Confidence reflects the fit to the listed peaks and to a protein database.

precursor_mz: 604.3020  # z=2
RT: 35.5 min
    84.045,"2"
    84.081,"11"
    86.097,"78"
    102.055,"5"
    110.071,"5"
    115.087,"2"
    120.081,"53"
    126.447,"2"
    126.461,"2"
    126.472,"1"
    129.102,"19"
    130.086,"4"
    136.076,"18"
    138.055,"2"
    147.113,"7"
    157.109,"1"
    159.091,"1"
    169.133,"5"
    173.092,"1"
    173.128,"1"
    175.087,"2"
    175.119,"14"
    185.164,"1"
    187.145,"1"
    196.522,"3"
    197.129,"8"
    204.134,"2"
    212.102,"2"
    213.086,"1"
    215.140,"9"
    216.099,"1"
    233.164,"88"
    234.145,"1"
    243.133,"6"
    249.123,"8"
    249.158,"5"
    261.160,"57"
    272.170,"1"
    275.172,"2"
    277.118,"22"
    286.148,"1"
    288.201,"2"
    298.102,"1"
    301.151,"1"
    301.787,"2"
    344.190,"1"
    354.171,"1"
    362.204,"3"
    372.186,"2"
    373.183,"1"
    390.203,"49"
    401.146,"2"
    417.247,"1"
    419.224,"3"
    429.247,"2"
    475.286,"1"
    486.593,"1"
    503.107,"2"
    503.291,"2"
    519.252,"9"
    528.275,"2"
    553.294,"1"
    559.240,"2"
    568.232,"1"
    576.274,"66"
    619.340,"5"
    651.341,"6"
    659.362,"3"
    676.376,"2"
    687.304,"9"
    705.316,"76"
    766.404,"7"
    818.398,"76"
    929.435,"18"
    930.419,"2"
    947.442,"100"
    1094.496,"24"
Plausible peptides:
1. IFEIEGESQR (confidence 99%)
Mods: none; Bond coverage: 7 of 9; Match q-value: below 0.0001; Taxon: Sordaria macrospora; Precursor neutral mass: 1206.589 Da
Interpreted peaks: imm. E-H2O = 84.05, imm. L/I = 86.10, imm. E = 102.06, imm. F = 120.08, y1-H2O = 157.11, y1 = 175.12, internal EI-CO = 215.14, internal SQ = 216.10, a2 = 233.16, internal EI = 243.13, internal FE-CO = 249.12, b2 = 261.16, internal FE = 277.12, y2-NH3 = 286.15, a3 = 362.20, y3-NH3 = 373.18, b3 = 390.20, b4 = 503.29, y4 = 519.25, y5 = 576.27, y6-H2O = 687.30, y6 = 705.32, b7 = 818.40, y8-H2O = 929.44, y8-NH3 = 930.42, y8 = 947.44

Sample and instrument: The sample originates from Sordaria macrospora. Experimental condition: strain: R19027 (wild type); genotype: wild type; genome: PRJNA391581; material: mycelium; time: 7 days; medium: BMM liquid medium; method: trypsin digestion, pH 8. Proteolysis: trypsin.